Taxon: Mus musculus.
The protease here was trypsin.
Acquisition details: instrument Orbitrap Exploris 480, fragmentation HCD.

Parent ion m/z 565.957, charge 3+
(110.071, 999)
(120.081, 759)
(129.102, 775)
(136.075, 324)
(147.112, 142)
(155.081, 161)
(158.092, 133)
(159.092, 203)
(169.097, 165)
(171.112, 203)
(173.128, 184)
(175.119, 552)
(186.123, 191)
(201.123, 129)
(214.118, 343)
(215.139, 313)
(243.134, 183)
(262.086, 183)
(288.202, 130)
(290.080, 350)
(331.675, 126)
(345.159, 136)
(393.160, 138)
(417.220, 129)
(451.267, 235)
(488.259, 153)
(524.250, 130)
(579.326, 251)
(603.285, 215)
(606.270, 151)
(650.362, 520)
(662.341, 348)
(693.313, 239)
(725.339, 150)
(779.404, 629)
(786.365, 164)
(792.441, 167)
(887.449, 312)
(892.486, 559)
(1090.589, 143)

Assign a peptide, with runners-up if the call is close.
VNMFNPTLEAQYIR
ID confidence: 0.99

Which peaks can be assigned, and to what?
F immonium (120.081) | Y immonium (136.075) | y1-17 (158.092) | y1 (175.119) | a2 (186.123) | b2 (214.118) | internal-TL (215.139) | internal-LE (243.134) | y2 (288.202) | b3 (345.159) | internal-NMF (393.160) | y3 (451.267) | y4 (579.326) | b5 (606.270) | y5 (650.362) | y6 (779.404) | b7-18 (786.365) | y7 (892.486) | y9 (1090.589)